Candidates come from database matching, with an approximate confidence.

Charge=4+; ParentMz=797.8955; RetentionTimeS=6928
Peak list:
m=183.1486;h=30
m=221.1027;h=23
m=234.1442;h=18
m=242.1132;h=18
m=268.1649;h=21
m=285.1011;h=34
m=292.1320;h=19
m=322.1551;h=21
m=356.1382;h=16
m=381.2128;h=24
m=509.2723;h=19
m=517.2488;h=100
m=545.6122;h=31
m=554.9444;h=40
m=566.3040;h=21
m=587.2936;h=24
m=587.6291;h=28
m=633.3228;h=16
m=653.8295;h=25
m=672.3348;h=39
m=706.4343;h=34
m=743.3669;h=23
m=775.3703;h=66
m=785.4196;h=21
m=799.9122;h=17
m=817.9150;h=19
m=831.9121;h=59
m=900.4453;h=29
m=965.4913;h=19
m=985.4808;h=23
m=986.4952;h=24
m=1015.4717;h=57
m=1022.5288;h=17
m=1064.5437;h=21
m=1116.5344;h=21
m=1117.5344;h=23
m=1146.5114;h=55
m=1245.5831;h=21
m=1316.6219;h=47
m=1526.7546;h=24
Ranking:
1) M[Oxidation]HAAYIRPGGVHQDLPLGLMDDIYQFSK [99%]
Error: -1.7 ppm
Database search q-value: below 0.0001
Protein: NADH dehydrogenase [ubiquinone] iron-sulfur protein 2, mitochondrial (NDUFS2, O75306)
Position in protein: 222-249
Species: Homo sapiens
Neutral mass: 3187.553 Da
Stretches of unproven order: M1-H2, A4-H12, Q13-D14, S27-K28
Ion assignments: 221.1027 b_2-CH4SO | 234.1442 y_2 | 268.1649 int(PLG) | 285.1011 b_2 | 356.1382 b_3 | 381.2128 y_3 | 509.2723 y_4 | 517.2488 b_14+++ | 554.9444 b_15+++ | 587.2936 b_16+++ | 587.6291 b_16+++ isotope | 653.8295 b_12++ | 672.3348 y_5 | 775.3703 b_14++ | 785.4196 y_6 | 831.9121 b_15++ | 900.4453 y_7 | 965.4913 b_18++ | 1015.4717 y_8 | 1146.5114 y_9 | 1316.6219 y_11 | 1526.7546 y_13

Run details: Sample species: Homo sapiens. The sample: material: retinal pigment epithelium, organelle-enriched fraction; clinical group: early AMD (Minnesota Grading System stage 2). Protease for the digest: trypsin. Instrument: Orbitrap Fusion Lumos.